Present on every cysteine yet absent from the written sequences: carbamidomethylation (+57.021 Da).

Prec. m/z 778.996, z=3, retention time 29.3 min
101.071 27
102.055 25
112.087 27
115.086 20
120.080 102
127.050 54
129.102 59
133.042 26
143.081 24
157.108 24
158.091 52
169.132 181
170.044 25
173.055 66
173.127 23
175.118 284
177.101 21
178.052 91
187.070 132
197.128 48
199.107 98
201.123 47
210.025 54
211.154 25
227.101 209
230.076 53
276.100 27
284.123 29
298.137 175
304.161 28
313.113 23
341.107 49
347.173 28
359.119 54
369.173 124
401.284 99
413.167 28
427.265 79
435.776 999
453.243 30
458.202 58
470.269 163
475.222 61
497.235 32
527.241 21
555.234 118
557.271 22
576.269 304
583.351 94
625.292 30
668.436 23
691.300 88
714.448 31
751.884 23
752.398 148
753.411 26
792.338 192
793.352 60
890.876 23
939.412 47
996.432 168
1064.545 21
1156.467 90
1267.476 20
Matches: {"GDGEPVPEAAQQCGFTDTGNER": "99%"}
Modifications: only the fixed ones
Molecular formula: C94H143N29O39S
Explained intensity: 44%
Source protein: Lipoprotein oligopeptide binding protein (SCO1655, Q9RJ53)
Neutral mass: 2333.966 Da
Matched peaks: {"576.269": "y5", "175.118": "y1", "792.338": "y7", "298.137": "int(PEA)", "996.432": "y9", "369.173": "int(PEAA)", "555.234": "b6", "120.080": "imm. F", "1156.467": "y10", "691.300": "y6", "173.055": "b2", "475.222": "y4", "458.202": "y4-NH3", "359.119": "b4", "230.076": "b3", "158.091": "y1-NH3", "341.107": "b4-H2O", "939.412": "y8", "497.235": "int(PEAAQ)", "625.292": "int(PEAAQQ)", "284.123": "int(GEP)", "304.161": "y2", "112.087": "imm. R-NH3", "101.071": "imm. Q", "133.042": "imm. C(cam)", "102.055": "imm. E", "157.108": "y1-H2O", "890.876": "y16^2", "527.241": "a6", "1267.476": "y11-NH3"}

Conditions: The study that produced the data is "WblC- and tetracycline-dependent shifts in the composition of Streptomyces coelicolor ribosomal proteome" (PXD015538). The sample was prepared from Streptomyces coelicolor A3(2). Sample conditions: strain: A3(2); material: 70S ribosome fraction; genotype: wild type; treatment: untreated. Enzymatic digestion was performed using trypsin. Acquisition: HCD on Q Exactive.